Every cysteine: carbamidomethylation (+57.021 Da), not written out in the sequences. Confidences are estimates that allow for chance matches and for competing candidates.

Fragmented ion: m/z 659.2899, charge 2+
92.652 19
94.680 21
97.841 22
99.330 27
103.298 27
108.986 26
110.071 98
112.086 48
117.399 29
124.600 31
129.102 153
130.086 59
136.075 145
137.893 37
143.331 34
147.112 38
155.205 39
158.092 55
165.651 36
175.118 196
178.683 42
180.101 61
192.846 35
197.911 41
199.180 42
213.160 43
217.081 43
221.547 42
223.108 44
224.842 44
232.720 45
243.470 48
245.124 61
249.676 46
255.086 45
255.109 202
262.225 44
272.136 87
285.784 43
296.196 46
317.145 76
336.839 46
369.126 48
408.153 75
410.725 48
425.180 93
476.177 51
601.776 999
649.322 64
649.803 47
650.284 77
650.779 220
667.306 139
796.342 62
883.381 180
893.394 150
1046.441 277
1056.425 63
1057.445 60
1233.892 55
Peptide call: DRYSELEM[+31.9898]SR
Conf.: 90%
Alternative assignments: n/a
Mods: dioxidation on M8
Formula: C52H84N16O22S
Theoretical neutral mass: 1316.5667 Da
Precursor mass error: -1.1 ppm
Share of listed intensity explained: 63%
Observed mass: 1316.565 Da
Peak assignments:
* 601.78 = y9++
* 1046.44 = y8
* 650.78 = parent-NH3++
* 255.11 = b2-NH3
* 175.12 = y1
* 883.38 = y7
* 893.39 = b7
* 136.08 = Imm-Y
* 667.31 = y5
* 425.18 = y3
* 272.14 = b2
* 650.28 = parent-H2O++
* 408.15 = y3-NH3
* 1056.43 = b8
* 796.34 = y6
* 245.12 = y2-NH3
* 158.09 = y1-NH3
* 112.09 = Imm-R-NH3
* 217.08 = internal SE

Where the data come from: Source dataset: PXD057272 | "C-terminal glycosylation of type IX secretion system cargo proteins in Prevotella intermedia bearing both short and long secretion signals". The sample was sourced from Prevotella intermedia ATCC 25611 = DSM 20706. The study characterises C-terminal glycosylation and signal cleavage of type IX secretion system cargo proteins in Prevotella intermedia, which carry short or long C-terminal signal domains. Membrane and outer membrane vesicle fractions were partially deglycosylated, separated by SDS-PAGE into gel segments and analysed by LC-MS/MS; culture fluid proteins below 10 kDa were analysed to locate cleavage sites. The sample: strain: ATCC 25611; medium: brain-heart infusion and tryptic soy broth with hemin, vitamin K and cysteine; time: 24 h growth. Digestion enzyme: trypsin. Note that the instrument was Orbitrap Fusion Lumos.